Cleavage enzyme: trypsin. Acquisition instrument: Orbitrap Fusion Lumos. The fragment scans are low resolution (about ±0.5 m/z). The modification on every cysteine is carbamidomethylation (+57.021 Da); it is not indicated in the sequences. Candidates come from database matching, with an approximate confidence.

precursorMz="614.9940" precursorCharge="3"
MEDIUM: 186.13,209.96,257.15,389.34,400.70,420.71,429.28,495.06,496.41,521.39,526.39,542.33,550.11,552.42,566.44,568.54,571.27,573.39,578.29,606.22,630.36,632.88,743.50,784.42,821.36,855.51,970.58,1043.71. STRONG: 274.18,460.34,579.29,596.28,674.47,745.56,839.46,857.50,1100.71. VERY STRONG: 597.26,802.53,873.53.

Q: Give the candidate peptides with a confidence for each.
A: NAASTGGALGGLAGATLADVR (99%)

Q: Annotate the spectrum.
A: [(186.13, "b2"), (257.15, "b3"), (274.18, "y2"), (389.34, "y3"), (400.70, "b10++"), (429.28, "b11++"), (460.34, "y4"), (521.39, "b13++"), (550.11, "b14++"), (573.39, "y5"), (630.36, "b8"), (674.47, "y6"), (743.50, "b9"), (745.56, "y7"), (802.53, "y8"), (839.46, "b11-H2O"), (855.51, "y9-H2O"), (857.50, "b11"), (873.53, "y9"), (970.58, "b12"), (1043.71, "y11"), (1100.71, "y12")]

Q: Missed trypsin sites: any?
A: It has none.

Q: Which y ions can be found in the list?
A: y2, y3, y4, y5, y6, y7, y8, y9, y11 and y12.

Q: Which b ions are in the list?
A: b2, b3, b8, b9, b10, b11, b12, b13 and b14.